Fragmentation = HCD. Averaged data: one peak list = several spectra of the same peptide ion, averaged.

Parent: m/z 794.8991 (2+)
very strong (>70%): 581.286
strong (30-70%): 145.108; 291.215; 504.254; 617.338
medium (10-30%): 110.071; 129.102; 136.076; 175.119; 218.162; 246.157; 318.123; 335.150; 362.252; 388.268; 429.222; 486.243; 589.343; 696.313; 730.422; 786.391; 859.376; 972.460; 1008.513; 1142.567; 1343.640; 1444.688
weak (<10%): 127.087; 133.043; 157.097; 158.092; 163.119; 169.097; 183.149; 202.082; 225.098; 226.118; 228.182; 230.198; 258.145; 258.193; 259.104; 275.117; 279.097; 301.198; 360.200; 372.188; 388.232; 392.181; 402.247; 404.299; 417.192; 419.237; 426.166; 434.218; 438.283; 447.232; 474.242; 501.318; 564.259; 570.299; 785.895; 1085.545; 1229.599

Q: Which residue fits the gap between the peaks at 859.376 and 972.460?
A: For a gap of 113.084, the match is leucine or isoleucine (L/I), with residue mass 113.084.

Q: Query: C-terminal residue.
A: Arginine [R].

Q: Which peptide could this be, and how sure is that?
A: {"[iTRAQ4plex]-TNSGLLYDFVC[Carbamidomethyl]R": "99%"}

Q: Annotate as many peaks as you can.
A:
133.043 → imm. C(cam)
136.076 → imm. Y
145.108 → cleaved tag
158.092 → y1-NH3
175.119 → y1
202.082 → internal NS
218.162 → a1
246.157 → b1
258.145 → internal SGL
259.104 → internal NSG
279.097 → internal YD
318.123 → y2-NH3
335.150 → y2
360.200 → b2
372.188 → internal NSGL
392.181 → internal LYD
417.192 → y3-NH3
419.237 → a3
426.166 → internal YDF
429.222 → b3-H2O
434.218 → y3
447.232 → b3
486.243 → b4-H2O
504.254 → b4
564.259 → y4-NH3
581.286 → y4
589.343 → a5
617.338 → b5
696.313 → y5
730.422 → b6
785.895 → prec-H2O 2+
786.391 → prec-NH3 2+
859.376 → y6
972.460 → y7
1008.513 → b8
1085.545 → y8
1142.567 → y9
1229.599 → y10
1343.640 → y11